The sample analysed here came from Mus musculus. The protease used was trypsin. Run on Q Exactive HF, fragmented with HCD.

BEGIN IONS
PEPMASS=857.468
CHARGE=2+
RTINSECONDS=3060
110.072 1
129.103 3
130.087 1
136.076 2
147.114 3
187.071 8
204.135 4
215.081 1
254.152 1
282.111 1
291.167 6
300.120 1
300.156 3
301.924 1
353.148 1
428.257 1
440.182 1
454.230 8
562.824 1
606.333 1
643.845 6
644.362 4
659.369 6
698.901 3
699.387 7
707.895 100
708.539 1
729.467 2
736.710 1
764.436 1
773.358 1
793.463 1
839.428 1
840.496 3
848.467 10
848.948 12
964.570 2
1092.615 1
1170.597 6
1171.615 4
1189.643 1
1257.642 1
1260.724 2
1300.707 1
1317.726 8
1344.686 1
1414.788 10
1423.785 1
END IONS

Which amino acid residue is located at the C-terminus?
The residue is lysine (K).

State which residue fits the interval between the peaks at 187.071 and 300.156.
Delta = 113.085; match: leucine or isoleucine (L/I) (residue mass 113.084).

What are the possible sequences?
EGIPPQQQRLIYSGK (almost certain, 99%)

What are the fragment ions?
147.114  y1
204.135  y2
291.167  y3
454.230  y4
964.570  y8
1092.615  y9
1317.726  y11
659.369  y11²⁺
1414.788  y12
707.895  y12²⁺
764.436  y13²⁺
187.071  b2
300.156  b3
1260.724  b11
1423.785  b12
129.103  y1-H2O
130.087  y1-NH3
1300.707  y11-NH3
698.901  y12-H2O²⁺
699.387  y12-NH3²⁺
848.467  precursor-H2O²⁺
848.948  precursor-NH3²⁺
136.076  immonium Y

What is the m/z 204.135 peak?
What appears at m/z 204.135 is y2, namely the last 2 residues (GK), charge 1+.

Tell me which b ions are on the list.
b2, b3, b11 and b12.

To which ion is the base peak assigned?
The peak at m/z 707.895 is y12²⁺: the last 12 residues (PPQQQRLIYSGK), charge 2+.